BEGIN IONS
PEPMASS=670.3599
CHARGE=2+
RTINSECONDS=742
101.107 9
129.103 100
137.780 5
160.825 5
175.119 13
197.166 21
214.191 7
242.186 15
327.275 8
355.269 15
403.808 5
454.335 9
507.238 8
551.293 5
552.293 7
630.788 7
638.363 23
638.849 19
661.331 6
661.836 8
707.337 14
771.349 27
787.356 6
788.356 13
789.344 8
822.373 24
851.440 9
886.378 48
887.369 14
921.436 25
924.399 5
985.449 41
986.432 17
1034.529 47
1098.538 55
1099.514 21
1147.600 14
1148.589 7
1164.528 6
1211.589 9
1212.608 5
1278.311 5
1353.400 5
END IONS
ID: KIIVDTYGGM[Oxidation]AR
Reliability: 99%
Other contenders: none
Modified residues: oxidation on M10; Molecular formula: C58H98N16O18S; Matched intensity: 49%; Backbone bonds with an ion: 7 of 11; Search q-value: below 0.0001; Protein match: S-adenosylmethionine synthase (metK, A0A8S0X6W3); Position in protein: 257-268; Observed mass: 1338.705 Da; Order not shown by the fragments: T6-Y7, G8-A11
Peak annotations: [(101.107, "a1"), (175.119, "y1"), (214.191, "a2"), (242.186, "b2"), (327.275, "a3"), (355.269, "b3"), (454.335, "b4"), (507.238, "y5"), (661.836, "precursor-NH3++"), (771.349, "y7"), (822.373, "y8-CH4SO"), (886.378, "y8"), (985.449, "y9"), (1034.529, "y10-CH4SO"), (1098.538, "y10"), (1147.600, "b11-H2O"), (1211.589, "y11")]

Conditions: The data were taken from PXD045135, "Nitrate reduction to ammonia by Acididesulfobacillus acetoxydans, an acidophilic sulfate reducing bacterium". The specimen is from Acididesulfobacillus acetoxydans. Sample conditions: strain: DSM 29876; material: cells; medium: anoxic basal medium with glycerol and yeast extract; time: mid-exponential phase; treatment: nitrate as electron acceptor (20 mM nitrate). Peptides were generated by digestion with trypsin. Instrument: Orbitrap Exploris 480; fragmentation: HCD.